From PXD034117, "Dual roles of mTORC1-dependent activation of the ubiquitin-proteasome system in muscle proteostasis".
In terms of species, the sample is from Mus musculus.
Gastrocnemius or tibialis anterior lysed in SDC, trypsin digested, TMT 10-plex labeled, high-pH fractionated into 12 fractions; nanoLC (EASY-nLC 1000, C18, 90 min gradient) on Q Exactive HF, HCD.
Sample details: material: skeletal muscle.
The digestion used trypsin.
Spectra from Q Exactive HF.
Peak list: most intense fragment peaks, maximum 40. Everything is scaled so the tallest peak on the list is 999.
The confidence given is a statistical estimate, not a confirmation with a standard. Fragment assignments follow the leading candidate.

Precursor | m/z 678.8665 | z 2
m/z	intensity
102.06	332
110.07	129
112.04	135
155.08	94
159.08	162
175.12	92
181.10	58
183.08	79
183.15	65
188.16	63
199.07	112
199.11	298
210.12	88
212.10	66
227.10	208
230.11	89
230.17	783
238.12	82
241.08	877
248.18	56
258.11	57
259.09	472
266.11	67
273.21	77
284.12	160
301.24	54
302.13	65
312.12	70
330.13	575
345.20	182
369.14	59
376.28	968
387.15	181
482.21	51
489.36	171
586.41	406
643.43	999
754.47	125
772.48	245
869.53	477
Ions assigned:
ion	m/z
a1	102.06
internal GP	155.08
internal GT	159.08
internal TP-H2O	181.10
internal TP	199.11
internal AGT-H2O	212.10
internal PE	227.10
internal AGT	230.11
intact tag	230.17
b2-H2O	241.08
internal EAG	258.11
b2	259.09
internal PEG-H2O	266.11
internal PEG	284.12
a3	302.13
b3-H2O	312.12
b3	330.13
b4-H2O	369.14
y1	376.28
b4	387.15
y2	489.36
y3	586.41
y4	643.43
y5-H2O	754.47
y5	772.48
y6	869.53
Proposed peptide: (+42.01)-SEAGTPEGPIK(+229.16) (near certain, 99%)
Bond coverage: 9 of 10 | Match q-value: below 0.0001 | Protein's organism: Mus musculus | Measured neutral mass: 1355.718 Da